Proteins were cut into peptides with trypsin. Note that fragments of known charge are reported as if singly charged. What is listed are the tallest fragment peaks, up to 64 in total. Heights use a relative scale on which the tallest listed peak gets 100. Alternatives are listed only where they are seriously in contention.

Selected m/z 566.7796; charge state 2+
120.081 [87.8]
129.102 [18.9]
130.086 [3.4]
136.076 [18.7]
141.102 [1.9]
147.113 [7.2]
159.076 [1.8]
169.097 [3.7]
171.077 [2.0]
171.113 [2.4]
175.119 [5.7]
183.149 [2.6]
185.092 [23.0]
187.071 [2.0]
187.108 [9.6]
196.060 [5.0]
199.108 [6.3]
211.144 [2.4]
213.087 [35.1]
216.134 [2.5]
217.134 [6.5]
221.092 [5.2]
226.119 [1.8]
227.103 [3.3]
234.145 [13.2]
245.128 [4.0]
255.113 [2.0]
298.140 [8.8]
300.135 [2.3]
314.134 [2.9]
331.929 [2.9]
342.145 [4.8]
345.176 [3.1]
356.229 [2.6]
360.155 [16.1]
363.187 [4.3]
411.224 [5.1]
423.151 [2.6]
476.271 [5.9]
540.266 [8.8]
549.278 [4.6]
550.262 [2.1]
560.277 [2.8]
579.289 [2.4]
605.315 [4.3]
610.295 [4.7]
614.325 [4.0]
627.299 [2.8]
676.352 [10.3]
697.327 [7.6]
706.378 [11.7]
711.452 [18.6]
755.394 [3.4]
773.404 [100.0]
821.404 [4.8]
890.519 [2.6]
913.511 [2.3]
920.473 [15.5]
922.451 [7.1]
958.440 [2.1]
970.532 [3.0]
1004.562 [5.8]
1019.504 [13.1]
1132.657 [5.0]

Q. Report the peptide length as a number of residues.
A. Residue count: 10.

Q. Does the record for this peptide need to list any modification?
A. No.

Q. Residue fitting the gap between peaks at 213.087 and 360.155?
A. That is a gap of 147.068, so it matches phenylalanine (F) (residue mass 147.068).

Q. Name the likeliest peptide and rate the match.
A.
- DPFPAEIESK (99%)

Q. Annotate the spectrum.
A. 773.40 y7; 120.08 immonium F; 213.09 b2; 185.09 a2; 129.10 y1-H2O; 360.16 b3; 920.47 y8; 234.15 y2; 676.35 y6; 540.27 internal PAEIE; 298.14 internal PAE; 147.11 y1; 217.13 internal PF-CO; 476.27 y4; 411.22 internal PAEI; 342.15 b3-H2O; 605.32 y5; 363.19 y3; 245.13 internal PF; 169.10 internal PA; 130.09 y1-NH3; 755.39 y7-H2O; 345.18 y3-H2O; 627.30 internal PAEIES; 216.13 y2-H2O; 141.10 internal PA-CO

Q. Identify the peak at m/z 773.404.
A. The signal at m/z 773.404 is annotated y7: the last 7 residues (PAEIESK), charge 1+.

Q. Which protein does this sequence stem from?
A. 4a-hydroxytetrahydrobiopterin dehydratase (LOC104223965, A0A1U7W5B9, Nicotiana sylvestris), residues 56 to 65 (shared; other genes: 2).